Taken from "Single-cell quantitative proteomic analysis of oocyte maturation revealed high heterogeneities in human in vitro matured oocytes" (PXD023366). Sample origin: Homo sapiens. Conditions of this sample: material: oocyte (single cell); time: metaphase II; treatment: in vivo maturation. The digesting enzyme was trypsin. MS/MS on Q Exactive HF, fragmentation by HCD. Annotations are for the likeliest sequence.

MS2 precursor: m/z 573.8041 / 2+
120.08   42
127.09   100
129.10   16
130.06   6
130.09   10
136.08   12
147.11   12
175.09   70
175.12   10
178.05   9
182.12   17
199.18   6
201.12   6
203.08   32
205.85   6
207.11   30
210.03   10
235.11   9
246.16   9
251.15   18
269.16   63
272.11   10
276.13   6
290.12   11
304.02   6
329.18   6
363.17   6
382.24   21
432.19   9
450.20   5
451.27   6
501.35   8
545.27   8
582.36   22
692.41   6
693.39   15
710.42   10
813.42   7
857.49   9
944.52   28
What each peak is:
269.16  y(2) +HL
382.24  y(3) +I
582.36  y(5) +SI
710.42  y(6) +Q
857.49  y(7) +F
944.52  y(8) +S
203.08  b(2) +AM
290.12  b(3) +S
251.15  y(2)-H2O
692.41  y(6)-H2O
693.39  y(6)-NH3
272.11  b(3)-H2O
175.09  a(2)
201.12  SI internal
207.11  SF-CO internal
235.11  SF internal
276.13  FQ internal
329.18  QSI internal
363.17  SFQ internal
450.20  SFQS internal
451.27  SIIH internal
120.08  imm. F
Sequence: AMSFQSIIHL
Estimated confidence: 99%
Not ruled out: none
Formula: C52H83N13O14S
Source protein: Inactive protein-arginine deiminase type-6 (PADI6, Q6TGC4)
Protein positions: 8-17
Protein's organism: Homo sapiens
Residues the ladder does not order: A1-M2, S6-I7, H9-L10